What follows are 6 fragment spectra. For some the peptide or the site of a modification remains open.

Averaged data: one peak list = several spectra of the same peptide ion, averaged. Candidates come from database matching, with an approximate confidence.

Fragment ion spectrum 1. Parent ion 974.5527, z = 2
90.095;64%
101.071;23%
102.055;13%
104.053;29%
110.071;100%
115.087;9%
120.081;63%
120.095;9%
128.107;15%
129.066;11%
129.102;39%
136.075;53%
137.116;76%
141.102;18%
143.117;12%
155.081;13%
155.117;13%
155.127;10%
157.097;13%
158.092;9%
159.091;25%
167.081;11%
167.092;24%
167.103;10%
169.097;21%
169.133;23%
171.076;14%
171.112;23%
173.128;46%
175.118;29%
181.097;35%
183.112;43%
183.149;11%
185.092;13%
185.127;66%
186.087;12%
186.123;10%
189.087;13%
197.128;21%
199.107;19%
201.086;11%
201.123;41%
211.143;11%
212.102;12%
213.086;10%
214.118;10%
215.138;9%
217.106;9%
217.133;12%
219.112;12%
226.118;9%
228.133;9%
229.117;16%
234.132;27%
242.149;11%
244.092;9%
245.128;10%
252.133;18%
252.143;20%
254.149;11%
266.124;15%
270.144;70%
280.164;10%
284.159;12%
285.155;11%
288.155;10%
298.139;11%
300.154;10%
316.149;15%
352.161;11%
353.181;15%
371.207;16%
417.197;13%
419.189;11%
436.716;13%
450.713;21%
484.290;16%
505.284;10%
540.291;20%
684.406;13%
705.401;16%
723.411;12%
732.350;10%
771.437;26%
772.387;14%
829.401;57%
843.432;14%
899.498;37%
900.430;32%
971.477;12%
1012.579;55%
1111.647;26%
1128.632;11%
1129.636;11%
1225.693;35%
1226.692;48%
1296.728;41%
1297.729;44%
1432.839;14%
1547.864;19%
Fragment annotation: 185.127 (y1 +R(+10.01)) | 371.207 (y2 +W) | 484.290 (y3 +L) | 684.406 (y5 +SI) | 771.437 (y6 +S) | 899.498 (y7 +Q) | 1012.579 (y8 +L) | 1111.647 (y9 +V) | 1225.693 (y10 +N) | 1296.728 (y11 +A) | 1432.839 (y12 +K(+8.01)) | 1547.864 (y13 +D) | 201.123 (b2 +VT) | 288.155 (b3 +S) | 723.411 (b7) | 183.112 (b2-H2O) | 270.144 (b3-H2O) | 705.401 (b7-H2O) | 173.128 (a2) | 285.155 (int. ANV) | 298.139 (int. SID-H2O) | 316.149 (int. SID) | 417.197 (int. TSID) | 101.071 (Q immonium) | 159.091 (W immonium) | 1226.692 (y10 isotope) | 1297.729 (y11 isotope)
Putative peptide: VTSIDK(+8.01)ANVLQSSILWR(+10.01)
Match confidence: near certain, 99%

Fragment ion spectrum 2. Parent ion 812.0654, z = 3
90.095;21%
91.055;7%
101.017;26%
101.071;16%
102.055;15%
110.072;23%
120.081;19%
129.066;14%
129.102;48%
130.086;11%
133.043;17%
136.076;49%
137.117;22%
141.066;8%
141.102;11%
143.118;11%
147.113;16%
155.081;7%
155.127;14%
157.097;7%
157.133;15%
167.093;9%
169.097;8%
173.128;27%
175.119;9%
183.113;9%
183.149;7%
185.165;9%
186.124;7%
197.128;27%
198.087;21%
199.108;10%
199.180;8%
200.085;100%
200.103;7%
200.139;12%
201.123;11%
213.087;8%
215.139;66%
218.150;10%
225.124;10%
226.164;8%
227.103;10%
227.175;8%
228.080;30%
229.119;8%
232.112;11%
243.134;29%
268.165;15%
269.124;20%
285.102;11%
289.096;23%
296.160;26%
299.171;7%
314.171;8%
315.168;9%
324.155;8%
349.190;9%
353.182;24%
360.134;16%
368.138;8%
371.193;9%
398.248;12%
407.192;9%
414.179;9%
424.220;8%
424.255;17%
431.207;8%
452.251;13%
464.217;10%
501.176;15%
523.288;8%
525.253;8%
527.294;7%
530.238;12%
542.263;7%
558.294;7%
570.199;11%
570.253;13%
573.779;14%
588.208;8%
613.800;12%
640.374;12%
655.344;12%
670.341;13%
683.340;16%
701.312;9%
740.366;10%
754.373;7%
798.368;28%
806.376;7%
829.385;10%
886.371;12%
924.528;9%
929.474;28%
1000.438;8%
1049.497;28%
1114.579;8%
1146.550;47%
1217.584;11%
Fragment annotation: 147.113 (y1 +K) | 218.150 (y2 +A) | 349.190 (y3 +M) | 464.217 (y4 +D) | 740.366 (y6 +YI) | 243.134 (b2 +EL) | 314.171 (b3 +A) | 371.193 (b4 +G) | 129.102 (y1-H2O) | 130.086 (y1-NH3) | 200.139 (y2-H2O) | 201.123 (y2-NH3) | 225.124 (b2-H2O) | 296.160 (b3-H2O) | 353.182 (b4-H2O) | 452.251 (b5-H2O) | 523.288 (b6-H2O) | 102.055 (a1) | 215.139 (a2) | 1217.584 (precursor++) | 299.171 (int. AGVA) | 136.076 (Y immonium)
Putative peptide: ELAGVAGCAVAIAPPE(+57.02)M(+57.02)YIDMAK
Match confidence: very likely, 90%

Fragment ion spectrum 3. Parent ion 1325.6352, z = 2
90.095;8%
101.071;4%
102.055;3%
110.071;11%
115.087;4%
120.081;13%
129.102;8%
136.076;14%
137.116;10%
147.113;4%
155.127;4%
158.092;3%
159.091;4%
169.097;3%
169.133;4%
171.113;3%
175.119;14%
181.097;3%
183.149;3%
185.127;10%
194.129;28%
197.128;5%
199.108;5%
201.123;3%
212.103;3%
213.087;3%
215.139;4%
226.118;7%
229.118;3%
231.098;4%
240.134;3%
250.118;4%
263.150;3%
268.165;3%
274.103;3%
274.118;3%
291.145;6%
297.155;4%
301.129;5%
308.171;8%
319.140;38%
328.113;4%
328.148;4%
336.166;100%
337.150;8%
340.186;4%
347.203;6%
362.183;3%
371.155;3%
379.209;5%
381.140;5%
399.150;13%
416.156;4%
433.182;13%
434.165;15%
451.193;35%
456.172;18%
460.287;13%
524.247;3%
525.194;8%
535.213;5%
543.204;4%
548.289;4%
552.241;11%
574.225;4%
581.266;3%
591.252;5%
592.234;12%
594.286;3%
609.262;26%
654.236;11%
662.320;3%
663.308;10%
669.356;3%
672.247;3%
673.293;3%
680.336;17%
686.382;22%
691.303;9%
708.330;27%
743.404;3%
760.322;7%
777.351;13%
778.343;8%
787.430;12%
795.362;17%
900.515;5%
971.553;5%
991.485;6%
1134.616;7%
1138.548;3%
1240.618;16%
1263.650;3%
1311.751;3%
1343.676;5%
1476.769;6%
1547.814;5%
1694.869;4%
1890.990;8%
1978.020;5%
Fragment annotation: 158.092 (y1 +R(-17.03)) | 328.113 (b3-NH3) | 399.150 (b4-NH3) | 456.172 (b5-NH3) | 543.204 (b6-NH3) | 672.247 (b7-NH3) | 101.071 (a1) | 102.055 (E immonium) | 159.091 (W immonium)
Putative peptide: QDTAGSELLPQAK(-17.03)DPETTAQWIER(-17.03)
Match confidence: toss-up, 60%

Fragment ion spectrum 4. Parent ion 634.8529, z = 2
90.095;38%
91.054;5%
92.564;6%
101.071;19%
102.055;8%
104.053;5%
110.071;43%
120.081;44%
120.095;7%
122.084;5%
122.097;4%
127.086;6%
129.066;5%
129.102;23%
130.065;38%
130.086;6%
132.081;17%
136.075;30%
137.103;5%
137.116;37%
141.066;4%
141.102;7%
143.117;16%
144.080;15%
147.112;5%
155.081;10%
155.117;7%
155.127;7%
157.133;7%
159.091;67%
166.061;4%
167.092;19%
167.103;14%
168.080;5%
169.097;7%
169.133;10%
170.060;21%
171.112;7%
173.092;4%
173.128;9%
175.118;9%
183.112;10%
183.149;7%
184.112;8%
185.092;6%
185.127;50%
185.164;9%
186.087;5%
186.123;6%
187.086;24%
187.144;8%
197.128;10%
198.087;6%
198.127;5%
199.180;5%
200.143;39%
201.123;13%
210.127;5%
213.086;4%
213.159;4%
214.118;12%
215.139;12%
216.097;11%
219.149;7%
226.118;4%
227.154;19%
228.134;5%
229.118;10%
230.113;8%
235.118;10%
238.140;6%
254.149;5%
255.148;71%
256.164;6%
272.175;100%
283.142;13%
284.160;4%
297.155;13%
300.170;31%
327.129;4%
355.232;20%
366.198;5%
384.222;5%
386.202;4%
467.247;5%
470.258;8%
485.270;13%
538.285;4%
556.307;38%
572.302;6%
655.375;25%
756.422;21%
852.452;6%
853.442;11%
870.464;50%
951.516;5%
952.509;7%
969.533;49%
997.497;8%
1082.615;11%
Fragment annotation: 185.127 (y1 +R(+10.01)) | 256.164 (y2 +A) | 384.222 (y3 +Q) | 485.270 (y4 +T) | 556.307 (y5 +A) | 655.375 (y6 +V) | 756.422 (y7 +T) | 870.464 (y8 +N) | 969.533 (y9 +V) | 1082.615 (y10 +L) | 300.170 (b2 +WL) | 852.452 (y8-H2O) | 853.442 (y8-NH3) | 951.516 (y9-H2O) | 952.509 (y9-NH3) | 272.175 (a2) | 386.202 (int. NTVA) | 101.071 (Q immonium) | 159.091 (W immonium)
Putative peptide: WLVNTVATQAR(+10.01)
Match confidence: near certain, 99%

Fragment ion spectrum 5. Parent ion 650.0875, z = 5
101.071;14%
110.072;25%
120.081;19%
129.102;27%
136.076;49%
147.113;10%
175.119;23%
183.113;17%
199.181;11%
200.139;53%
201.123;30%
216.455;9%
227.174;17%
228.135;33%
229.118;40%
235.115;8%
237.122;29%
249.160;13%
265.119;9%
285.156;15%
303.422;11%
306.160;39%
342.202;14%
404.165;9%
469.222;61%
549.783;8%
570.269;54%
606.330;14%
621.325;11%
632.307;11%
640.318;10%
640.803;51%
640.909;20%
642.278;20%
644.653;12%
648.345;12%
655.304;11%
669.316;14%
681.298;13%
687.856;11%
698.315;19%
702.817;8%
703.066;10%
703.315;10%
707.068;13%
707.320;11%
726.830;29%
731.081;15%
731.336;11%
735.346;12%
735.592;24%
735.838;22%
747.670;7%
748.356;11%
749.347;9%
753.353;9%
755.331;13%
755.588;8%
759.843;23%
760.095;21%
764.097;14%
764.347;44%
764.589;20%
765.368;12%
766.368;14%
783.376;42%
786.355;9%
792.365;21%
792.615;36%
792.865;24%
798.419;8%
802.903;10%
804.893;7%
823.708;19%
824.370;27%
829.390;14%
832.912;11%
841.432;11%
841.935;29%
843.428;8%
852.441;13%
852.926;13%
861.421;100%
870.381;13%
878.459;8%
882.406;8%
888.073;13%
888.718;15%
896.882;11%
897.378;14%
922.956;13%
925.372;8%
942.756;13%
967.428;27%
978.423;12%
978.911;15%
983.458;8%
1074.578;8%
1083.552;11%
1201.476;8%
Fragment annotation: 175.119 (y1 +R) | 306.160 (y2 +M) | 469.222 (y3 +Y) | 235.115 (y3++) | 570.269 (y4 +T) | 870.381 (y7 +GDQ) | 1201.476 (y10 +SED) | 896.882 (y15++) | 229.118 (b2 +LD) | 342.202 (b3 +L) | 1074.578 (b10) | 681.298 (y5-NH3) | 792.365 (b13-H2O++) | 792.865 (b13-NH3++) | 201.123 (a2) | 101.071 (Q immonium) | 110.072 (H immonium) | 120.081 (F immonium) | 136.076 (Y immonium) | 897.378 (y15++ isotope)
Putative peptide: LDLYGKVDGLH(+79.97)YFSDNKSEDGDQTYMR
Match confidence: very likely, 90%

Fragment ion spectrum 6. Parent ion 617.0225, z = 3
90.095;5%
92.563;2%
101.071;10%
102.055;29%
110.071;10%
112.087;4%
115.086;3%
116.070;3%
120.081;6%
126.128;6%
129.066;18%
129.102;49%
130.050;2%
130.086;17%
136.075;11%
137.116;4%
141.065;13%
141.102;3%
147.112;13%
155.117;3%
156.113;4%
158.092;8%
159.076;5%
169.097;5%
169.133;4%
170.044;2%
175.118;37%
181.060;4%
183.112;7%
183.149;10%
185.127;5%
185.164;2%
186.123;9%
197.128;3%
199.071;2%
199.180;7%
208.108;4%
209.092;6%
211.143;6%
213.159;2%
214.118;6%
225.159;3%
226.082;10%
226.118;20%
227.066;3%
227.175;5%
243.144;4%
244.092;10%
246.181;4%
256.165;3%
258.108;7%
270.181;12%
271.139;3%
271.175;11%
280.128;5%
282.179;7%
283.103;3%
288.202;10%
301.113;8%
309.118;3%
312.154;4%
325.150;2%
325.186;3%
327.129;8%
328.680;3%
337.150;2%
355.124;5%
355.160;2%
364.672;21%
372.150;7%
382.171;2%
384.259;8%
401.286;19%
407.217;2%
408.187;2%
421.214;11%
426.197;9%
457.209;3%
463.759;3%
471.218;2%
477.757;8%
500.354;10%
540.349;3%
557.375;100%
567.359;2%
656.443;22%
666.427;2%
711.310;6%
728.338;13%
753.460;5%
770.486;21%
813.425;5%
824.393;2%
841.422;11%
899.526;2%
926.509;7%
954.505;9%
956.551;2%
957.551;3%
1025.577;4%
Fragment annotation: 175.118 (y1 +R) | 288.202 (y2 +L) | 401.286 (y3 +L) | 500.354 (y4 +V) | 557.375 (y5 +G) | 656.443 (y6 +V) | 770.486 (y7 +N) | 899.526 (y8 +E) | 956.551 (y9 +G) | 328.680 (b6++) | 158.092 (y1-NH3) | 271.175 (y2-NH3) | 384.259 (y3-NH3) | 540.349 (y5-NH3) | 753.460 (y7-NH3) | 225.159 (b2-NH3) | 169.133 (b3-H2O++) | 256.165 (int. VGV) | 258.108 (int. AGE) | 270.181 (int. GVL) | 271.139 (int. NVG) | 283.103 (int. GEN-H2O) | 301.113 (int. GEN) | 372.150 (int. AGEN) | 102.055 (E immonium) | 112.087 (R-NH3 immonium) | 957.551 (y9 isotope)
Putative peptide: KLLDEGR(+10.01)AGENVGVLLR
Match confidence: near certain, 99%

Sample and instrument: Sampled organism(s): Escherichia coli. The peptide ions were fragmented by HCD.